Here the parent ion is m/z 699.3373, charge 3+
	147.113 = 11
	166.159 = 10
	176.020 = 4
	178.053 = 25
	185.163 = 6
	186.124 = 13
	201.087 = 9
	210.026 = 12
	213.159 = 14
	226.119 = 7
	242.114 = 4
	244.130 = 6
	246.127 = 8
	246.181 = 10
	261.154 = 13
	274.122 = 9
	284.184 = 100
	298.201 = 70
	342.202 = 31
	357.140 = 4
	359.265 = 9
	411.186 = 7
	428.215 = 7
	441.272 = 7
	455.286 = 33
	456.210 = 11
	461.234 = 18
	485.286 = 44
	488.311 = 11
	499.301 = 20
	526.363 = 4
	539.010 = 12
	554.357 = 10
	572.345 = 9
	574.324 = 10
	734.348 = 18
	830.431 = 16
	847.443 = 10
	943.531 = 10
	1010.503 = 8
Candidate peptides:
  (+57.02)-KVDKNDEAEYIC(+57.02)IAENK [50%]
  K(+57.02)VDKNDEAEYIC(+57.02)IAENK [35%]
The fragments leave the site open.
Protein match: Neural cell adhesion molecule 1 (NCAM1, P13591) | Measured neutral mass: 2094.990 Da
Annotation, assuming the first: 734.348 y6, 461.234 y4, 186.124 b1, 261.154 y2, 147.113 y1, 847.443 y7, 574.324 y5, 1010.503 y8, 244.130 y2-17

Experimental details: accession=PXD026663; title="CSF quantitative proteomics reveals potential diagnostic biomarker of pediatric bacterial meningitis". The sample comes from Homo sapiens. Recorded for this sample: material: cerebrospinal fluid. Peptides were produced with trypsin as the protease. MS used: Q Exactive. Multiply charged fragments may be listed at their singly charged m/z, since the data were charge-deconvoluted.